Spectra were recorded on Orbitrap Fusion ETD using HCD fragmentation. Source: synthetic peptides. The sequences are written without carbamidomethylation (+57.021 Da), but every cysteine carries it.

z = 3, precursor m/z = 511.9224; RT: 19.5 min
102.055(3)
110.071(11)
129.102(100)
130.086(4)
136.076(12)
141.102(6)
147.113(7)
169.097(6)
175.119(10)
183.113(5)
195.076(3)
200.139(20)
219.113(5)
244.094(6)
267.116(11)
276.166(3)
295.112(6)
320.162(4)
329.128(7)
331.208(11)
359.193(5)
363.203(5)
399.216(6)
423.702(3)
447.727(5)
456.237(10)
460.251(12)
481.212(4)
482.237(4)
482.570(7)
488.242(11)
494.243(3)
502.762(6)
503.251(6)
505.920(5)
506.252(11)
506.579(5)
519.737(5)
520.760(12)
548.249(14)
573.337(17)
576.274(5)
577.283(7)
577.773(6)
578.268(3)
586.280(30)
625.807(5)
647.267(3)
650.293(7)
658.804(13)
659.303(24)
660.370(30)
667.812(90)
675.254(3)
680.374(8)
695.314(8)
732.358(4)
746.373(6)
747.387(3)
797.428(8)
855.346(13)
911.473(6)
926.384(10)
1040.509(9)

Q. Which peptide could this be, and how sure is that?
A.
1) AKYMENHSIEGVR, probability 0.99

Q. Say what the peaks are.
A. imm E (102.06), imm H (110.07), imm Y (136.08), y1 (175.12), b2-NH3 (183.11), b2 (200.14), internal-EN (244.09), internal-YM-CO (267.12), internal-YM (295.11), y3 (331.21), b3 (363.20), y7^2+ (399.22), y8-NH3^2+ (447.73), y8^2+ (456.24), y4 (460.25), b8^2+ (481.21), y12^3+ (488.24), b4 (494.24), precursor-H2O^3+ (505.92), precursor-NH3^3+ (506.25), precursor-NH3^3+ iso1 (506.58), y9^2+ (520.76), y5 (573.34), y10-NH3^2+ (577.77), y10-NH3^2+ iso1 (578.27), y10^2+ (586.28), y11-H2O^2+ (658.80), y11-NH3^2+ (659.30), y6 (660.37), y11^2+ (667.81), y7 (797.43), y8 (911.47), y9 (1040.51)